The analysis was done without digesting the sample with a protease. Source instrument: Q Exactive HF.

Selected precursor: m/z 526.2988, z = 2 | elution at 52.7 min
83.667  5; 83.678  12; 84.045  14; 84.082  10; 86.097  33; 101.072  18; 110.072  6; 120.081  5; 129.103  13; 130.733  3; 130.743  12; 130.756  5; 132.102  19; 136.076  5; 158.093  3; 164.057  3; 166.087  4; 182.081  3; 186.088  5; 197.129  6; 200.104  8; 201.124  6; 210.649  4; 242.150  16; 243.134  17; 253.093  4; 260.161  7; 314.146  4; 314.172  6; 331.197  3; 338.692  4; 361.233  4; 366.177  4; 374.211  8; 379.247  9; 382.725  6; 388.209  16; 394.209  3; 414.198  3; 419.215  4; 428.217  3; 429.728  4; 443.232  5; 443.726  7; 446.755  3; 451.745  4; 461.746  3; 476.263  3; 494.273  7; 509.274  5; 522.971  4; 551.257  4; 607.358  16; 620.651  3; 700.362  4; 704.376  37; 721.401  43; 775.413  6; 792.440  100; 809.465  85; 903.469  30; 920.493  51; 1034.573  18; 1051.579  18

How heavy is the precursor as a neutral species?
1050.583 Da, where the mass equals 2 times (m/z − 1.00728).

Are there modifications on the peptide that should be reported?
No, none to report.

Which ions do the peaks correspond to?
132.102 -> y1, 260.161 -> y2, 331.197 -> y3, 379.247 -> b3, 494.273 -> b4, 607.358 -> b5, 721.401 -> b6, 792.440 -> b7, 920.493 -> b8, 242.150 -> y2-H2O, 243.134 -> y2-NH3, 314.172 -> y3-NH3, 428.217 -> y4-NH3, 361.233 -> b3-H2O, 476.263 -> b4-H2O, 704.376 -> b6-NH3, 775.413 -> b7-NH3, 388.209 -> b7-NH3^2, 903.469 -> b8-NH3, 451.745 -> b8-H2O^2, 158.093 -> int. NA-CO, 186.088 -> int. NA, 200.104 -> int. AQ, 253.093 -> int. HD, 314.146 -> int. NAQ, 366.177 -> int. LHD, 414.198 -> int. DINA, 84.045 -> Imm-Q-NH3, 84.082 -> Imm-K-NH3, 86.097 -> Imm-L/I, 101.072 -> Imm-Q, 110.072 -> Imm-H

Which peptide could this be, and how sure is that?
* KLHDINAQL (prob. 0.99)

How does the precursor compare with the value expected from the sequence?
By calculation the m/z is 526.2984, which means an error of +0.8 ppm.

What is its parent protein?
AP-1 complex subunit beta-1 (AP1B1, Q10567), residues 147 to 155.